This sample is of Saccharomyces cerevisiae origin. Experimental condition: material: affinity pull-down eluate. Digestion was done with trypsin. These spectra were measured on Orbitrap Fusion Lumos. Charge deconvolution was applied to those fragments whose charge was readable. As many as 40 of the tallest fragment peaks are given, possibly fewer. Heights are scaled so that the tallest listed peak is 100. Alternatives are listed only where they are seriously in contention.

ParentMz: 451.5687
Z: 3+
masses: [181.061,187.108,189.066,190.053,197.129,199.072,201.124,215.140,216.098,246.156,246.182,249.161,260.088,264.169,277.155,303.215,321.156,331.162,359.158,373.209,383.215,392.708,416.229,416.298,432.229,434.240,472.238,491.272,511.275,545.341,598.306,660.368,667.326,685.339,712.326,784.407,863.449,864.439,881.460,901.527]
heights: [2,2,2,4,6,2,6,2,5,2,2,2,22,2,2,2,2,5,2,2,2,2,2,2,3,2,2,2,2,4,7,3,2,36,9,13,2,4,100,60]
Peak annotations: 246.156 [y2 +AR] | 383.215 [y3 +H] | 511.275 [y4 +Q] | 598.306 [y5 +S] | 685.339 [y6 +S] | 784.407 [y7 +V] | 392.708 [y7++] | 881.460 [y8 +P] | 201.124 [b2 +LS] | 472.238 [b5 +GDV] | 667.326 [y6-H2O] | 863.449 [y8-H2O] | 864.439 [y8-NH3] | 432.229 [y8-H2O++] | 187.108 [internal VS] | 197.129 [internal VP] | 216.098 [internal SQ] | 260.088 [internal SGD] | 359.158 [internal SGDV]
Call: LSGDVPVSSQHAR
Confidence: 99%
Modified residues: none
Elemental formula: C56H93N19O20
Calculated mass: 1351.6844 Da
Precursor mass error: -0.1 ppm
Intensity explained: 66%
Cleavages seen: 8 of 12
From protein: Protein BNI1 (BNI1, P41832)
Residues the ladder does not order: L1-S2, G3-V5, A12-R13